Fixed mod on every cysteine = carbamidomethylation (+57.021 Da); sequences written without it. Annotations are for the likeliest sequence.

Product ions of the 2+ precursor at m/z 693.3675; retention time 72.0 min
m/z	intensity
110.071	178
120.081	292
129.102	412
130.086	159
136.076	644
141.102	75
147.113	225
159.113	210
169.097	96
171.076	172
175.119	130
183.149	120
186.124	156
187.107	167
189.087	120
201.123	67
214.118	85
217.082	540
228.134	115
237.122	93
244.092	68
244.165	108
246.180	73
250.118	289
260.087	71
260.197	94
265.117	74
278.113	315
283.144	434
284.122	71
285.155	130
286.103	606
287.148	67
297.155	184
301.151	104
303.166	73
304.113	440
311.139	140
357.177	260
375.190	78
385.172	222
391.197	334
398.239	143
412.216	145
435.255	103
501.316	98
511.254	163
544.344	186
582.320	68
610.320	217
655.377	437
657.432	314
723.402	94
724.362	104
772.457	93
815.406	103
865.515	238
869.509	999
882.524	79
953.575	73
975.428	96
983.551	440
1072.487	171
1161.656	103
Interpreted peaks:
y1: 147.113
y2: 260.197
y5: 544.344
y6: 657.432
y7: 772.457
y8: 869.509
y8++: 435.255
y9: 983.551
b2: 217.082
b3: 304.113
y1-H2O: 129.102
y1-NH3: 130.086
b3-H2O: 286.103
b4-H2O: 385.172
a2: 189.087
int GQV: 285.155
int SVN: 301.151
int LGQV: 398.239
int PDLGQ: 511.254
int PDLGQV: 610.320
Peptide: TDSVNPDLGQVIK
Match confidence: 99%
PTMs: none
Elemental formula: C59H100N16O22
Intensity explained: 45%
Bond coverage: 9 of 12
Taxon: Tenebrio molitor
Measured neutral mass: 1384.720 Da
Stretches of unproven order: T1-D2, G9-V11

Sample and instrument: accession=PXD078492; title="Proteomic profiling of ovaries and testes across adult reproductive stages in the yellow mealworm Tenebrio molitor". Source species: Tenebrio molitor. Conditions of this sample: material: ovary; time: 1 days post-eclosion. Digestion: trypsin. MS2 spectra: HCD, acquired on Q Exactive HF.